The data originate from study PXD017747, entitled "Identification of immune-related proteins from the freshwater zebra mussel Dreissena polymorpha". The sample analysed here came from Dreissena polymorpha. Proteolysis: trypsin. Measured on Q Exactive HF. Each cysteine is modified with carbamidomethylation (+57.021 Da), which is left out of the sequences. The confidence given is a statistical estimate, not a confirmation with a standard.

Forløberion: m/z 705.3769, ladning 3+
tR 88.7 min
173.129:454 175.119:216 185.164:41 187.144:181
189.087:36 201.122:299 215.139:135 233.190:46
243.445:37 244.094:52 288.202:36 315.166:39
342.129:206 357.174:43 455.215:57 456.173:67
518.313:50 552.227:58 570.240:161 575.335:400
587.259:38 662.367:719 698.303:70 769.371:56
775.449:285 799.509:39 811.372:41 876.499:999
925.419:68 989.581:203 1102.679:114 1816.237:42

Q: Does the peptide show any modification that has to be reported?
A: No, there is none to report.

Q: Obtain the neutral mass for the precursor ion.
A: 2113.109 Da = 3 × (m/z − 1.00728).

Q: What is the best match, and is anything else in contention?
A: SLNPEDIDQLITISGMVIR - 0.99

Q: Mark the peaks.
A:
y8 876.499
y6 662.367
a2 173.129
y5 575.335
b2 201.122
y7 775.449
y1 175.119
internal PED 342.129
y9 989.581
internal IT-CO 187.144
internal PEDID 570.240
internal IT 215.139
y10 1102.679
internal PEDIDQ 698.303
internal NPED 456.173
internal PEDI 455.215
b7 769.371
internal DQ 244.094
y4 518.313
internal IDQ 357.174
b3 315.166
y2 288.202